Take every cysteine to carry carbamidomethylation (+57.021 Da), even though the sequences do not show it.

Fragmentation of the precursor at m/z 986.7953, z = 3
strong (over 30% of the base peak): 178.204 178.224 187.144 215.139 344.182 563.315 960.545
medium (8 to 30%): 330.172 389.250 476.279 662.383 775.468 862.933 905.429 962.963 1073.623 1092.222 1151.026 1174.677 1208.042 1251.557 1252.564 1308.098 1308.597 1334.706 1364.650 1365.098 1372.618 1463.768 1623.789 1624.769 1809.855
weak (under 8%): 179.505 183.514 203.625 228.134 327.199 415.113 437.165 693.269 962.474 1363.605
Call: TIELSDDDFLGECECTLGQIVSSK[+114.0429]K
Confidence: 0.98
Theoretical neutral mass: 2957.3634 Da
Share of listed intensity explained: 67%
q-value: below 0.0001
Organism: Homo sapiens
Measured neutral mass: 2957.364 Da
Order taken from the database: T1-I2, D6-L10, G11-E12, G18-Q19, K24-K25
Assigned peaks:
y2: 389.250
y3: 476.279
y4: 563.315
y5: 662.383
y6: 775.468
y8: 960.545
y9: 1073.623
y10: 1174.677
y11: 1334.706
y12: 1463.768
y13: 1623.789
y15: 1809.855
y15(2+): 905.429
y20(2+): 1208.042
y21(2+): 1251.557
y22(2+): 1308.098
y23(2+): 1372.618
b2: 215.139
b3: 344.182
y23-H2O(2+): 1363.605
a2: 187.144
y22(2+) iso1: 1308.597

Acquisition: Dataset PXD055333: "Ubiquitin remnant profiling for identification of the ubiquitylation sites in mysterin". The sample analysed here came from Homo sapiens. The proteins were cleaved with trypsin. Recorded with HCD fragmentation (instrument: Orbitrap Fusion Lumos).